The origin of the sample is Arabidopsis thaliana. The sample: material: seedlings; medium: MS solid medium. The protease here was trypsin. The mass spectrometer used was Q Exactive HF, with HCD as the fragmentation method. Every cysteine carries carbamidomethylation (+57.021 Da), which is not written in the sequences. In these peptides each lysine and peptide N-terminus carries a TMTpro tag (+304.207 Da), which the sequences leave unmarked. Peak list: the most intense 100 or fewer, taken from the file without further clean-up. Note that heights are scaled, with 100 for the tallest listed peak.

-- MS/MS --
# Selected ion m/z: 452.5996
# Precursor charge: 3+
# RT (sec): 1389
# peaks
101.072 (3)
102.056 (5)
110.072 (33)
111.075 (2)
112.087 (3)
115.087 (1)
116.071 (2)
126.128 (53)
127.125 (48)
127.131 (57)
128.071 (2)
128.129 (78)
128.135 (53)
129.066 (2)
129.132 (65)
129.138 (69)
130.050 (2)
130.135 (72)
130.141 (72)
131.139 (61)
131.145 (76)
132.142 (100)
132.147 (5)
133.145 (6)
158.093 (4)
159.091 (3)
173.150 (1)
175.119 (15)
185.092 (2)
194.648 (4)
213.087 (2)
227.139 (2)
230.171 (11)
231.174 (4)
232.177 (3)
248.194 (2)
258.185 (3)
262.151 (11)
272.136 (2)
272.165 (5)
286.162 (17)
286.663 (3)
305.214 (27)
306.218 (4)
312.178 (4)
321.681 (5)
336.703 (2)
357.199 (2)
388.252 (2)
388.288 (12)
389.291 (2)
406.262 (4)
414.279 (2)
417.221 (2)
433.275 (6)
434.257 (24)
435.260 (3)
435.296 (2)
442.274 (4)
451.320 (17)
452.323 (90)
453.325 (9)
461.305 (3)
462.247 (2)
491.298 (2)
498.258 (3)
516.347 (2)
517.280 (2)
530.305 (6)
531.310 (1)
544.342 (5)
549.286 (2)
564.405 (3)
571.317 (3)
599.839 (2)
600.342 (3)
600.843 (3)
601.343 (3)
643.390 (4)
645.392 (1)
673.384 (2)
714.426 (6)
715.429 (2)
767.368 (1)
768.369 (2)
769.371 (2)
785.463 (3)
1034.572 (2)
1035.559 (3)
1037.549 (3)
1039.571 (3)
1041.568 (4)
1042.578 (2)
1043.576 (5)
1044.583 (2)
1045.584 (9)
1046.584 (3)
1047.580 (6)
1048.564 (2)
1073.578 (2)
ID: EHAAILQNR, 0.90
Modifications: only the fixed ones
Monoisotopic mass: 1354.7642 Da
Mass error: +9.4 ppm
Bonds covered: 7 of 8
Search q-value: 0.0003
Precursor neutral mass: 1354.777 Da
Residues whose order the peaks leave open: Q7-N8
Peak identities:
101.072	imm. Q
102.056	imm. E
110.072	imm. H
111.075	imm. H iso1
112.087	imm. R-17
126.128	reporter
127.125	reporter
127.131	reporter
128.129	reporter
128.135	reporter
129.132	reporter
129.138	reporter
130.135	reporter
130.141	reporter
131.139	reporter
131.145	reporter
132.142	reporter
132.147	reporter
133.145	reporter
158.093	y1-17
175.119	y1
272.136	y2-17
286.162	b2(2+)
286.663	b2(2+) iso1
305.214	cleaved tag
306.218	cleaved tag iso1
321.681	b3(2+)
357.199	b4(2+)
406.262	a1
417.221	y3
434.257	b1
435.260	b1 iso1
530.305	y4
531.310	y4 iso1
571.317	b2
643.390	y5
714.426	y6
715.429	y6 iso1
785.463	y7